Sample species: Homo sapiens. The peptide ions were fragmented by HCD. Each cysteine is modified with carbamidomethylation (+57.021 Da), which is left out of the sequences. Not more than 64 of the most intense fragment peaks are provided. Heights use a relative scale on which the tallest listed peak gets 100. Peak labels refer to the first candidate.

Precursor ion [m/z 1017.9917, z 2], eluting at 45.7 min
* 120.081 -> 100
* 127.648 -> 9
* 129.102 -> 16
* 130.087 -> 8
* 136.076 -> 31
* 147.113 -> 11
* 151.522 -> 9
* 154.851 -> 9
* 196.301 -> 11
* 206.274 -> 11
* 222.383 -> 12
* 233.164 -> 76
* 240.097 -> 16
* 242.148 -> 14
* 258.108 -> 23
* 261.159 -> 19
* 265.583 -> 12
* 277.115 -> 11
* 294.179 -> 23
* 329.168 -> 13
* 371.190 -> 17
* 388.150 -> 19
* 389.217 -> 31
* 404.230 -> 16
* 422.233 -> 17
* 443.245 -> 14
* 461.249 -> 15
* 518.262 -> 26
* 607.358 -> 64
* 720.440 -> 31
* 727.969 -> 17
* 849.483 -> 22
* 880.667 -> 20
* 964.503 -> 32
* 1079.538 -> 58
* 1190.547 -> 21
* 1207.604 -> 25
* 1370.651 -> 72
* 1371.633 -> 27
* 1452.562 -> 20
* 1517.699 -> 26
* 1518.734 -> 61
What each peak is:
* 120.081 = immonium F
* 233.164 = a2
* 1370.651 = y11
* 607.358 = y5
* 1079.538 = y9
* 964.503 = y8
* 720.440 = y6
* 136.076 = immonium Y
* 389.217 = b3
* 518.262 = b4
* 1517.699 = y12
* 1207.604 = y10
* 258.108 = internal QE
* 849.483 = y7
* 1190.547 = y10-17
* 261.159 = b2
* 422.233 = y3
* 371.190 = internal LQE
* 404.230 = y3-18
* 240.097 = internal QE-18
* 242.148 = internal LQ
* 277.115 = y2-17
Top candidate: FLQEFYQDDELGKKQF (99%)
PTMs: none; Error: -2.3 ppm; Bond coverage: 11 of 15; From protein: DNA replication licensing factor MCM7 (MCM7, P33993); Taxon: Homo sapiens; Observed mass: 2033.969 Da; Order taken from the database: F1-L2, G12-K13, K14-F16